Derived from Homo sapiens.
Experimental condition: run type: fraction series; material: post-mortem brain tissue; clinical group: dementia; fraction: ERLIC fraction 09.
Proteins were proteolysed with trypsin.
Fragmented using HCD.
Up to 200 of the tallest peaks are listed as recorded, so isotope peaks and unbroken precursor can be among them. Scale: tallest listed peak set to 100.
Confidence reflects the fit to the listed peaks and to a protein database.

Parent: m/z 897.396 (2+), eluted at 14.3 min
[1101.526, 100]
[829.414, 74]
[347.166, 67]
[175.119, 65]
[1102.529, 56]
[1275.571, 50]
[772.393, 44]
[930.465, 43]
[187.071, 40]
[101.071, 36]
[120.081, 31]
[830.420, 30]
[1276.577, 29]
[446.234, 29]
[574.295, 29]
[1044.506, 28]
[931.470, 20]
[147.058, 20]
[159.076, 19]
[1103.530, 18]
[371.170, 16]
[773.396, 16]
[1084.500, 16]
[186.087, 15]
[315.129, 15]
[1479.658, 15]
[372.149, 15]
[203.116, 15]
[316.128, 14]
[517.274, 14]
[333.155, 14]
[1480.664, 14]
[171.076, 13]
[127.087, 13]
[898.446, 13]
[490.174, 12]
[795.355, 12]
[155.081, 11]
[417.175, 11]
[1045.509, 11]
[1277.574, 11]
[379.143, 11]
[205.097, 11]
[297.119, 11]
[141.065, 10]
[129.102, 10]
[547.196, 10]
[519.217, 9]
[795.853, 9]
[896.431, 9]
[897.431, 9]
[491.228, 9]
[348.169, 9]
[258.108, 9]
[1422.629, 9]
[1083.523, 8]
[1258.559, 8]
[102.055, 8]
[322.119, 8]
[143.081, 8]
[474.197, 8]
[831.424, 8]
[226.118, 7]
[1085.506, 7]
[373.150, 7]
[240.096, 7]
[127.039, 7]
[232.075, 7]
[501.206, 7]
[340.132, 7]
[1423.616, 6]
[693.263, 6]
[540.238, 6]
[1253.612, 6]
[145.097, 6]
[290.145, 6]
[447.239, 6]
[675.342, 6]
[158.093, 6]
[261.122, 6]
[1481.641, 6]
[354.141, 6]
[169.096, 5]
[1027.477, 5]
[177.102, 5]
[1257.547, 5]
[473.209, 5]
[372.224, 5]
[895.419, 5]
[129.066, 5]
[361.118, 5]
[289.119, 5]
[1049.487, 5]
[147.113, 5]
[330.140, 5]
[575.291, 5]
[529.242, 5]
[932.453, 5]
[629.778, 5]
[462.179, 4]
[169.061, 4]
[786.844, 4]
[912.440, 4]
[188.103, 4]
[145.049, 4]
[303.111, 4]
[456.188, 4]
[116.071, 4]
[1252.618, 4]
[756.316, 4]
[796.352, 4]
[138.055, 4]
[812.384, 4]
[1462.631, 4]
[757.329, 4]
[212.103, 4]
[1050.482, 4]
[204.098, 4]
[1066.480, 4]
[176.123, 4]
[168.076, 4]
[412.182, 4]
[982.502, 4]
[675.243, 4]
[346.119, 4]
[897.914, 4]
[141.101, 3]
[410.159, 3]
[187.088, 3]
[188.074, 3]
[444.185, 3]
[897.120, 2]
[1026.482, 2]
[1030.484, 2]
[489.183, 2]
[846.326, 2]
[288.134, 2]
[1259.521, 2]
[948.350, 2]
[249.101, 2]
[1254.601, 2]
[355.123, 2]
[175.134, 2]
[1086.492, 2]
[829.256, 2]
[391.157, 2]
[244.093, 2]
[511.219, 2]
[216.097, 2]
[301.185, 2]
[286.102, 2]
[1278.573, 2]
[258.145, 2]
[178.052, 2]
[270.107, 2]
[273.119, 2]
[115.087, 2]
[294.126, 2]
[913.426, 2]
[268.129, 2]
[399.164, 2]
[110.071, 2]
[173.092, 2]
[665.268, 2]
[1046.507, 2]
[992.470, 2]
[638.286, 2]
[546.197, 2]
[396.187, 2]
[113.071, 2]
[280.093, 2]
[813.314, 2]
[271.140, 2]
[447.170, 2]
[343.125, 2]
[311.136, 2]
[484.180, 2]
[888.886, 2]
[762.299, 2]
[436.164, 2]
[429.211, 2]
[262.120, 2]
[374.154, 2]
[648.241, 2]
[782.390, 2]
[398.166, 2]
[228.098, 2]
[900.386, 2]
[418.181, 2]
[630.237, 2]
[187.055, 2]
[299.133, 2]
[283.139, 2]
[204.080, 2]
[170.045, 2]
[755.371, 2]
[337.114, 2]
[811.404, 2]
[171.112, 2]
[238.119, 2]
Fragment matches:
- y_1, 175.119
- y_2, 290.145
- y_3, 347.166
- y_4, 446.234
- y_5, 517.274
- y_6, 574.295
- y_7, 675.342
- y_8, 772.393
- y_9, 829.414
- y_10, 930.465
- y_11, 1044.506
- y_12, 1101.526
- b_6, 693.263
- y_1-NH3, 158.093
- y_2-NH3, 273.119
- y_4-NH3, 429.211
- y_8-NH3, 755.371
- y_9-H2O, 811.404
- y_9-NH3, 812.384
- y_11-NH3, 1027.477
- y_12-H2O, 1083.523
- y_12-NH3, 1084.500
- b_8-H2O, 846.326
- b_9-NH3, 948.350
- a_3, 330.140
- a_6, 665.268
- p-NH3 2+, 888.886
- int. GP-CO, 127.087
- int. GA, 129.066
- int. TG-H2O, 141.065
- int. GP, 155.081
- int. TG, 159.076
- int. AV, 171.112
- int. GF-CO, 177.102
- int. QG, 186.087
- int. NT-CO, 188.103
- int. GF, 205.097
- int. NT, 216.097
- int. EQ-H2O, 240.096
- int. EQ, 258.108
- int. EQG-H2O, 297.119
- int. MGN, 303.111
- int. EQG, 315.129
- int. QGF, 333.155
- immonium Q, 101.071
- immonium E, 102.055
- immonium F, 120.081
- y_1 isotope, 176.123
- y_3 isotope, 348.169
- y_4 isotope, 447.239
- y_8 isotope, 773.396
- y_9 isotope, 830.420
- y_9 2nd isotope, 831.424
- y_10 isotope, 931.470
- y_11 isotope, 1045.509
- y_11 2nd isotope, 1046.507
- y_12-NH3 isotope, 1085.506
- y_12 isotope, 1102.529
- y_12 2nd isotope, 1103.530
Sequence: (+43.01)-GEQGFMGNTGPTGAVGDR
Reliability: 0.99
Not ruled out: nothing close
Monoisotopic mass: 1792.7799 Da
Share of listed intensity explained: 56%
Protein: Collagen alpha-2(IV) chain (COL4A2, P08572)
Residues: 1350-1367
Taxon: Homo sapiens
Neutral mass: 1792.777 Da
Order not shown by the fragments: G1-M6